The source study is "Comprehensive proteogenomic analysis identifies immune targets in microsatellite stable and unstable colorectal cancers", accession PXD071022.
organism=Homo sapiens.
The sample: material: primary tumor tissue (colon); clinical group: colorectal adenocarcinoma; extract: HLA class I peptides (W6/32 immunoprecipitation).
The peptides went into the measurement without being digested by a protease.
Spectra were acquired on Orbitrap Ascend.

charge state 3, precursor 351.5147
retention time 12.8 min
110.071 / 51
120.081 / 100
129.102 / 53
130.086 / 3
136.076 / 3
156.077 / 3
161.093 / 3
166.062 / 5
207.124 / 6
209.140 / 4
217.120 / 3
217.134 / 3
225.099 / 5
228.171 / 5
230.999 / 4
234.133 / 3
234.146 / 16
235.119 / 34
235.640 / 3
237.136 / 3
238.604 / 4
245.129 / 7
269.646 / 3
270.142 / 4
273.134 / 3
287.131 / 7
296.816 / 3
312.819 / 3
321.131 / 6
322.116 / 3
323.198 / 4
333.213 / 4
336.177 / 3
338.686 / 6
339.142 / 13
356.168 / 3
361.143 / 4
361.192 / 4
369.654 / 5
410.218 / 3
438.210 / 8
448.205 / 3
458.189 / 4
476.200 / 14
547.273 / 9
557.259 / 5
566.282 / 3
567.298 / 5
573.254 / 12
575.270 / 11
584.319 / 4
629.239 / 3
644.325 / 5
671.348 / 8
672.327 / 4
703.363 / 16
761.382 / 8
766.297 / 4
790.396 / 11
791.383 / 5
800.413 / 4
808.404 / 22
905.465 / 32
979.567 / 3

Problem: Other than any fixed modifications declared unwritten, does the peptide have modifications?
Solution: None to report.

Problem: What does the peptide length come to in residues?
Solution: It has 9 residues.

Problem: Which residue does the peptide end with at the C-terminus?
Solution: S (serine).

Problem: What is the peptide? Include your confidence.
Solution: FPHSNHVKS
How sure: 99%
Also possible: none

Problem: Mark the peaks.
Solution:
| m/z | ion |
|---|---|
| 110.071 | imm(H) |
| 120.081 | imm(F) |
| 207.124 | int(PH-CO) |
| 209.140 | int(HV-CO) |
| 217.120 | y(2)-NH3 |
| 217.134 | a(2) |
| 225.099 | int(HS) |
| 228.171 | int(VK) |
| 234.146 | y(2) |
| 235.119 | int(PH) |
| 235.640 | y(4)(2+) |
| 237.136 | int(HV) |
| 245.129 | b(2) |
| 270.142 | y(7)(3+) |
| 321.131 | int(HSN-H2O) |
| 333.213 | y(3) |
| 336.177 | y(6)(2+) |
| 339.142 | int(HSN) |
| 438.210 | int(SNHV) |
| 476.200 | int(HSNH) |
| 573.254 | int(PHSNH) |
| 584.319 | y(5) |
| 671.348 | y(6) |
| 672.327 | int(PHSNHV) |
| 790.396 | y(7)-H2O |
| 791.383 | y(7)-NH3 |
| 808.404 | y(7) |
| 905.465 | y(8) |